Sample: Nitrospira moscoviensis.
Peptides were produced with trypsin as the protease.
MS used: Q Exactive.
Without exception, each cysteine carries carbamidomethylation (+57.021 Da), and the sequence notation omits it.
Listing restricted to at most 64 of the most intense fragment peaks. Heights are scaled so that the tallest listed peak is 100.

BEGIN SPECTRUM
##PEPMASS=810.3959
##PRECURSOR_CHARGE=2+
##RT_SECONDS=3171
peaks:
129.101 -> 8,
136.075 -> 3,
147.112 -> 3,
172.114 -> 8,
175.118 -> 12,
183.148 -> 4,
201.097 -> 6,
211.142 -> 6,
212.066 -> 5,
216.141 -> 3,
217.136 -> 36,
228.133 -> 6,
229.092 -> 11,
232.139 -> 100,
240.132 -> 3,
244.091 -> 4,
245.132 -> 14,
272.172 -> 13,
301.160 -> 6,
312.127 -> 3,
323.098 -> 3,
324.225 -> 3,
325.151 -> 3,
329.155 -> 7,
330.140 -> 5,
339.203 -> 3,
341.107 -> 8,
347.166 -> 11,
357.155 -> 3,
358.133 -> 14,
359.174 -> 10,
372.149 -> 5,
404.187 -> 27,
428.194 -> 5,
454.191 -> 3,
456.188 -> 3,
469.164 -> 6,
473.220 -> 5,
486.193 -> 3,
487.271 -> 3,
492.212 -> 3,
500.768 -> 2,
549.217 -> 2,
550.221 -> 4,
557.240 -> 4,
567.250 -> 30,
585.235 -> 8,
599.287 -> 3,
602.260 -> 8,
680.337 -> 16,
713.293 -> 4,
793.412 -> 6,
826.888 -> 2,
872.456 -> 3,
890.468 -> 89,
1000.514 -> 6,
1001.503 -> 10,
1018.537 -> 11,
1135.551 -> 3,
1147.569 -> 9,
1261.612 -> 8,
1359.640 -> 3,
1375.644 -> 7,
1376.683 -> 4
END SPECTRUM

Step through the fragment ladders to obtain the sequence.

The 2+ precursor ion, m/z 810.3959, has neutral mass 1618.777 Da.

y series read C-terminus first; origin at water plus a proton (19.018):
y1 175.118: +156.100 = R
y2 232.139: +57.021 = G
y3 347.166: +115.027 = a gap consistent with D
y4 404.187: +57.021 = G
y5 567.250: +163.063 = Y
y6 680.337: +113.087 = L/I
y7 793.412: +113.075 = L/I
y8 890.468: +97.056 = P
y9 1018.537: +128.069 = Q
y10 1147.569: +129.032 = E
y11 1261.612: +114.043 = N
y12 1375.644: +114.032 = N
End of the y ladder to MH+: 244.14 = a gap that may be F + P, or L/I + M (this step gives no order)

b series | from N-terminus | start H+ (1.007):
b2 245.132: +244.125 = a gap that may be F + P, or L/I + M (this step gives no order)
b3 359.174: +114.042 = N
b4 473.220: +114.046 = N
b5 602.260: +129.040 = E

Reading, N- to C-terminus: {244.125}NNEQPLLYG{115.027}GR (unresolved stretches are given as masses). Each L may be isoleucine.

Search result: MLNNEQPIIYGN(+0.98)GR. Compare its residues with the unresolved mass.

Gap 244.125 -> ML (244.125)
Gap 115.027 -> N(+0.98) (115.027)
Calculated mass 1618.777 Da; observed 1618.777 Da.

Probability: 99%
Annotated peaks:
136.075  imm. Y
175.118  y1
183.148  internal PI-CO
201.097  internal NN-CO
211.142  internal PI
217.136  a2
228.133  internal LN
229.092  internal NN
232.139  y2
244.091  internal NE
245.132  b2
324.225  internal PII
329.155  y3-H2O
330.140  y3-NH3
339.203  internal QPI
347.166  y3
358.133  internal NNE
359.174  b3
372.149  internal NEQ
404.187  y4
456.188  b4-NH3
473.220  b4
486.193  internal NNEQ
550.221  y5-NH3
567.250  y5
585.235  b5-NH3
602.260  b5
680.337  y6
713.293  b6-NH3
793.412  y7
890.468  y8
1001.503  y9-NH3
1018.537  y9
1147.569  y10
1261.612  y11
1375.644  y12